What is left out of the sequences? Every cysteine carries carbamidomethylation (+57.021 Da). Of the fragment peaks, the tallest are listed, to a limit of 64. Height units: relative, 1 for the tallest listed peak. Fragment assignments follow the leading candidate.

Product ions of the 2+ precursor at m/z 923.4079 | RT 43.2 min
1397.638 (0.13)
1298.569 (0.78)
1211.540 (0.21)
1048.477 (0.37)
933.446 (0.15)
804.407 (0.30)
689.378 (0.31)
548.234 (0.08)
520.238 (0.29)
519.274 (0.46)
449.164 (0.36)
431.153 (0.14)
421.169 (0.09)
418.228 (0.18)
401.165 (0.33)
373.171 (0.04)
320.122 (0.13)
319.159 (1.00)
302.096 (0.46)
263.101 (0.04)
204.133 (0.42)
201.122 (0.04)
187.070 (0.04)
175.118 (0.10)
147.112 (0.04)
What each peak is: 147.112 is y1 +K, 204.133 is y2 +G, 319.159 is y3 +N[+0.9840], 418.228 is y4 +V, 519.274 is y5 +T, 689.378 is y7 +GI, 804.407 is y8 +D, 933.446 is y9 +E, 1048.477 is y10 +D, 1211.540 is y11 +Y, 1298.569 is y12 +S, 1397.638 is y13 +V, 263.101 is b2 +FD, 320.122 is b3 +G, 449.164 is b4 +E, 548.234 is b5 +V, 431.153 is b4-H2O, 421.169 is a4, 520.238 is a5, 187.070 is GE internal, 201.122 is TV internal, 302.096 is DGE internal, 373.171 is GEVS internal, 401.165 is DGEV internal
Shortlist:
* FDGEVSYDEDGITVN[+0.9840]GK - 99%
Mods: deamidation on N15 | Calculated mass: 1844.7952 Da | Error: +3.3 ppm | Share of listed intensity explained: 98% | Cleavages seen: 14 of 16 | Precursor neutral mass: 1844.801 Da | Residues whose order the peaks leave open: F1-D2, G11-I12

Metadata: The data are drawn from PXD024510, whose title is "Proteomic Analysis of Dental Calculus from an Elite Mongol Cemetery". Sample details: organism: Homo sapiens; material: dental calculus (archaeological); extract: SP3 protein extraction, trypsin digest. Protease used: trypsin. Which instrument? Q Exactive.